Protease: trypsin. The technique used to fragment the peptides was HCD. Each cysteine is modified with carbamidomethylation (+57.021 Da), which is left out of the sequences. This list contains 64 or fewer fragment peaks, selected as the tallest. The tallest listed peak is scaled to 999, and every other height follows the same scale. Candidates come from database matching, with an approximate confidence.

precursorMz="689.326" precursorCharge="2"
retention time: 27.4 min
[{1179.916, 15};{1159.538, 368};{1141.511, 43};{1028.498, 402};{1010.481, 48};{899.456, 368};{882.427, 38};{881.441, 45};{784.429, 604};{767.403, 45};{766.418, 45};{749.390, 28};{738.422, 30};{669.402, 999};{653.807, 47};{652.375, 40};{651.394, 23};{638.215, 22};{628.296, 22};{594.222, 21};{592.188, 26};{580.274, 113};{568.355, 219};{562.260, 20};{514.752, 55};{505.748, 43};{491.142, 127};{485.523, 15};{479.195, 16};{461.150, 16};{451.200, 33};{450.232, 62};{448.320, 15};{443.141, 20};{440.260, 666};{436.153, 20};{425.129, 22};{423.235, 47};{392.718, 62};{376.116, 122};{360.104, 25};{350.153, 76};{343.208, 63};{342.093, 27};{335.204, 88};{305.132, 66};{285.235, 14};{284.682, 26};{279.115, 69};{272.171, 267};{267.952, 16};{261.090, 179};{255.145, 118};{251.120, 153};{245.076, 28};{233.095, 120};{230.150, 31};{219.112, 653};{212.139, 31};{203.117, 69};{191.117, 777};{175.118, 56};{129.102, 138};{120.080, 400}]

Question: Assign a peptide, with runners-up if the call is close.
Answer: AFMEDN(deam)TKPAPR, probability 0.99

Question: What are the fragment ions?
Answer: 120.080 imm(F) | 175.118 y1 | 191.117 a2 | 212.139 internal TK-H2O | 219.112 b2 | 230.150 internal TK | 233.095 internal ME-CO | 245.076 internal ED | 251.120 internal FM-CO | 255.145 y2-NH3 | 261.090 internal ME | 272.171 y2 | 279.115 internal FM | 335.204 y6++ | 342.093 internal EDN(deam)-H2O | 343.208 y3 | 350.153 b3 | 360.104 internal EDN(deam) | 376.116 internal MED | 392.718 y7++ | 423.235 y4-NH3 | 440.260 y4 | 450.232 y8++ | 451.200 a4 | 461.150 internal EDN(deam)T | 479.195 b4 | 491.142 internal MEDN(deam) | 505.748 y9-H2O++ | 514.752 y9++ | 568.355 y5 | 580.274 y10++ | 594.222 b5 | 651.394 y6-H2O | 652.375 y6-NH3 | 653.807 y11++ | 669.402 y6 | 766.418 y7-H2O | 767.403 y7-NH3 | 784.429 y7 | 881.441 y8-H2O | 882.427 y8-NH3 | 899.456 y8 | 1010.481 y9-H2O | 1028.498 y9 | 1159.538 y10